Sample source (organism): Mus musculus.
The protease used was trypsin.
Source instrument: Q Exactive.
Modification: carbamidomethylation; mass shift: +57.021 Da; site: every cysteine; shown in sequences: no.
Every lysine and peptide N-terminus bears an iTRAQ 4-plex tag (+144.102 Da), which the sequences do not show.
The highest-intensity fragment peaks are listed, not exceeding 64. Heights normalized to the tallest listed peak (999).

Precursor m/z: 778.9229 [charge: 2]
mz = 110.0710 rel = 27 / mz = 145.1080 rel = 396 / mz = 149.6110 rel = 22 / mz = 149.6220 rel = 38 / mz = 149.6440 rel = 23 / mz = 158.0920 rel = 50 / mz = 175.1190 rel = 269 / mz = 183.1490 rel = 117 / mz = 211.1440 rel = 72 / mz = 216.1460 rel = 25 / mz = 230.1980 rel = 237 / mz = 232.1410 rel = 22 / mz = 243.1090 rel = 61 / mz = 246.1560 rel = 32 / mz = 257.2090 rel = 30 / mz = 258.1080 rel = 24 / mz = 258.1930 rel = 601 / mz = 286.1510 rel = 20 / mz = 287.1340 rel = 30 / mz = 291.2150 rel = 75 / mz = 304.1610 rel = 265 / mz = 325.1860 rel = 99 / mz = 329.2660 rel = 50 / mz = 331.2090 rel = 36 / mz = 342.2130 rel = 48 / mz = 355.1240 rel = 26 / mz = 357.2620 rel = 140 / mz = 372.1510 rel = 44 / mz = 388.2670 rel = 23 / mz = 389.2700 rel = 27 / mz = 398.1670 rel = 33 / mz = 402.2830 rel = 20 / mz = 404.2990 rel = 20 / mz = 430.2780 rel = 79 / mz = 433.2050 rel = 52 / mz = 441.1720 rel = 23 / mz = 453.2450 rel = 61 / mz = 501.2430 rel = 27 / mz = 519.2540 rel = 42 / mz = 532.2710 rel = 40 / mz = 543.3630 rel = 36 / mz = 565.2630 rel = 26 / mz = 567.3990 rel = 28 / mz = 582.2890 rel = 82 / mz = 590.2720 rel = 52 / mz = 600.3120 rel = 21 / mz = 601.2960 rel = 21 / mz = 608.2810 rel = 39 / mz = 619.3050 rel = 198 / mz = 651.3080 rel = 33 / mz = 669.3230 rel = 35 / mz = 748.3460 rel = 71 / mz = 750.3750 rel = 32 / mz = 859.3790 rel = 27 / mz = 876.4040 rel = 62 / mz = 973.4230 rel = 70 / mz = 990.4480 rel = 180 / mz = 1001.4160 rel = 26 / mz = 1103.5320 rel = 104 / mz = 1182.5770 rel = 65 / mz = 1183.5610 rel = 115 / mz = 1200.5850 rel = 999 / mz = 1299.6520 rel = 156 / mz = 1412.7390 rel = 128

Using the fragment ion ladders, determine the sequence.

For the precursor at m/z 778.9229 in charge state 2+, the neutral mass is 1555.831 Da.

y fragments, read from the C-terminus, starting with one water and one proton (19.018):
y1 175.1190: +156.1012 = R
y2 304.1610: +129.0420 = E
y3 433.2050: +129.0440 = E
y4 532.2710: +99.0660 = V
y5 619.3050: +87.0340 = S
y6 748.3460: +129.0410 = E
y7 876.4040: +128.0580 = Q
y8 990.4480: +114.0440 = N
y9 1103.5320: +113.0840 = L/I
y10 1200.5850: +97.0530 = P
y11 1299.6520: +99.0670 = V
Delta (MH+ - last y): 257.19 = L/I with the terminal +144.10

b ladder as read from the N-terminus, with a proton (1.007) as the base:
b1 258.1930: +257.1857 = L/I with the terminal +144.10
b2 357.2620: +99.0690 = V
b4 567.3990: +210.1370 = a gap (could be L/I + P, in either order)

LVPLNQESVEER is the matched peptide, and its calculated mass is 1555.833 Da. Caveat: nothing in these steps tells L from I.

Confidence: 0.99
What each peak is: y1 at 175.1190, y2 at 304.1610, y3 at 433.2050, y4 at 532.2710, y5 at 619.3050, y6 at 748.3460, y7 at 876.4040, y8 at 990.4480, y9 at 1103.5320, y10 at 1200.5850, y11 at 1299.6520, b1 at 258.1930, b2 at 357.2620, b4 at 567.3990, y1-NH3 at 158.0920, y2-H2O at 286.1510, y2-NH3 at 287.1340, y5-H2O at 601.2960, y7-NH3 at 859.3790, y8-NH3 at 973.4230, y10-H2O at 1182.5770, y10-NH3 at 1183.5610, a1 at 230.1980, a2 at 329.2660, int PL-CO at 183.1490, int PL at 211.1440, int NQ at 243.1090, int QE at 258.1080, int PLN at 325.1860, int NQE at 372.1510, int PLNQ at 453.2450, int PLNQE at 582.2890, int PLNQES at 669.3230, tag ion at 145.1080